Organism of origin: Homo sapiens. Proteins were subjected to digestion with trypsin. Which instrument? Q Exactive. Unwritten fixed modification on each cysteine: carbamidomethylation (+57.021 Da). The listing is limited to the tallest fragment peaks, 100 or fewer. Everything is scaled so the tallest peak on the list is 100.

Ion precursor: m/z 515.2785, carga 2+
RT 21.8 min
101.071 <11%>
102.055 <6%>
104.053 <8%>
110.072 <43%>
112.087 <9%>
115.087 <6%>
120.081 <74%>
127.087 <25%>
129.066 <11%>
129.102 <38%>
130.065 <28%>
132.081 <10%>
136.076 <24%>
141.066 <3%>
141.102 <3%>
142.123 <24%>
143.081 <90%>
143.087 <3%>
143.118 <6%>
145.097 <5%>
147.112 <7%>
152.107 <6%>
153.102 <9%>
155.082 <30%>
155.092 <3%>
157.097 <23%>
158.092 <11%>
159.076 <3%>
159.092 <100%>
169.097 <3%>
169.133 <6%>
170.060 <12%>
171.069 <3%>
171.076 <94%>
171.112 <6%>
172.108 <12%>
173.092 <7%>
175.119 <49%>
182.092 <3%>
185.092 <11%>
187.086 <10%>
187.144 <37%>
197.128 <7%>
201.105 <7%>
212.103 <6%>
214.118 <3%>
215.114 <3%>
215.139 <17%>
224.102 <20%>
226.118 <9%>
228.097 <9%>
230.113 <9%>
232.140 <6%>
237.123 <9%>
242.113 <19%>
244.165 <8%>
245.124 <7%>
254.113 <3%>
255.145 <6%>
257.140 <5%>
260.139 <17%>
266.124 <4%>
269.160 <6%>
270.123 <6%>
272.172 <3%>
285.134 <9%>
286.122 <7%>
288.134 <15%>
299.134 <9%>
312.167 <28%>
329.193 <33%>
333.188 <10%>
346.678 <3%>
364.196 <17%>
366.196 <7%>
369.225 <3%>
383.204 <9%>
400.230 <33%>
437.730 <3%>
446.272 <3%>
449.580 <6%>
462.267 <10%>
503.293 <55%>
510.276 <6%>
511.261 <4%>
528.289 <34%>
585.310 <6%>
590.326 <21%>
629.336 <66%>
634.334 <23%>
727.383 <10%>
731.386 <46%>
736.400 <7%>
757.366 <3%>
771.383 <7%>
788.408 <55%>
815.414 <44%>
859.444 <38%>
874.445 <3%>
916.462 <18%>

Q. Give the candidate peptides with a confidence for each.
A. ITWTQAPGR, 99%

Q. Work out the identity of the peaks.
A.
101.071,Q immonium
112.087,R-NH3 immonium
158.092,y1-NH3
159.092,W immonium
175.119,y1
187.144,a2
197.128,b2-H2O
215.114,y2-NH3
215.139,b2
226.118,int APG
232.140,y2
312.167,y3-NH3
329.193,y3
383.204,b3-H2O
400.230,y4
511.261,y5-NH3
528.289,y5
629.336,y6
815.414,y7
916.462,y8

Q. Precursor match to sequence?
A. Theoretical m/z 515.2774; mass error +2.1 ppm.

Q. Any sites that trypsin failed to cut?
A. Zero missed sites.

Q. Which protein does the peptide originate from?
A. Collagen alpha-1(XII) chain (COL12A1, Q99715), residues 741 to 749.

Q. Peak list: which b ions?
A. b2.